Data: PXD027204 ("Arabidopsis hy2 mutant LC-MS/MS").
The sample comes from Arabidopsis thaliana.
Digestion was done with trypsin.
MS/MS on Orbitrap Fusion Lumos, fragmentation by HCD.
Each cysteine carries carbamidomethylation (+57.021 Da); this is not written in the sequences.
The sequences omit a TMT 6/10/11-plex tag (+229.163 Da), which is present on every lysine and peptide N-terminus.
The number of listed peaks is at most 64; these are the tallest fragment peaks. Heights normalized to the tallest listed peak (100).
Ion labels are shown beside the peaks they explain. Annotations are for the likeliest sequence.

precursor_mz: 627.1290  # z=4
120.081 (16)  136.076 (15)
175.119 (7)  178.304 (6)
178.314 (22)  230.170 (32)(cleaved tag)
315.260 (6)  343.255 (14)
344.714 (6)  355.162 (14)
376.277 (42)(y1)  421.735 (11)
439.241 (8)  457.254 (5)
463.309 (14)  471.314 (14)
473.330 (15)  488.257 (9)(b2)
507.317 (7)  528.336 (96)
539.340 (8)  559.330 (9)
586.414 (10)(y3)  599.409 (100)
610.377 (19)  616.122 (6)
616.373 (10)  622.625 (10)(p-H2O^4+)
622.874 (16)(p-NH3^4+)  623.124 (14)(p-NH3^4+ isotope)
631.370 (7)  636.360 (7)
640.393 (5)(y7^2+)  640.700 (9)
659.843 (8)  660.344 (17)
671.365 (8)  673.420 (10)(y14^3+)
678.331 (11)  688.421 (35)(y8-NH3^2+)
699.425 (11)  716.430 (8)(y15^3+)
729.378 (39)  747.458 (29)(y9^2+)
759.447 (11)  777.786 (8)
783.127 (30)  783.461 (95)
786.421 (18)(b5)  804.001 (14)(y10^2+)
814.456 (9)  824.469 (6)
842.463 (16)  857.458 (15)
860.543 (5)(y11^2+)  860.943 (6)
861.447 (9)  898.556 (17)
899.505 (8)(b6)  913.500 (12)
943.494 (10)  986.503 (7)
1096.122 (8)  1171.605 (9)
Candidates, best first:
- EELGQLITLEQGKPLK + a sodium ion in place of a proton (+21.982 Da) (site open) (very likely, 90%)